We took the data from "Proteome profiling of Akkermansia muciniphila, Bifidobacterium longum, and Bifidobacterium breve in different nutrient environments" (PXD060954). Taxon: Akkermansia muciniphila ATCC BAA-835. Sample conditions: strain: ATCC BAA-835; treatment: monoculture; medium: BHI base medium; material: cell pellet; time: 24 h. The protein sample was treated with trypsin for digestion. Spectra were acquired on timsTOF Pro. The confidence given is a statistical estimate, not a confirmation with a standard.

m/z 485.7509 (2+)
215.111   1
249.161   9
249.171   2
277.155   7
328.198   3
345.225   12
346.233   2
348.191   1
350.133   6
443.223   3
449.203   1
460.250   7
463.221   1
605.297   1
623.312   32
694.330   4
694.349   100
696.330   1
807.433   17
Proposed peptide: YLAYDLGR
Match confidence: very high
Monoisotopic mass: 969.4920 Da
Share of listed intensity explained: 96%
Bond coverage: 5 of 7
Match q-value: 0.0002
From protein: Enoyl-[acyl-carrier-protein] reductase [NADH] (Amuc_1642, B2UM18)
Residues: 175-182
Taxon: Akkermansia muciniphila
Observed mass: 969.487 Da
Assigned peaks: y3 = 345.225 | y4 = 460.250 | y5 = 623.312 | y6 = 694.349 | y7 = 807.433 | b2 = 277.155 | b3 = 348.191 | y2-NH3 = 215.111 | y3-NH3 = 328.198 | y4-NH3 = 443.223 | y5-H2O = 605.297 | a2 = 249.161 | internal AYD = 350.133 | internal YDLG = 449.203 | internal LAYD = 463.221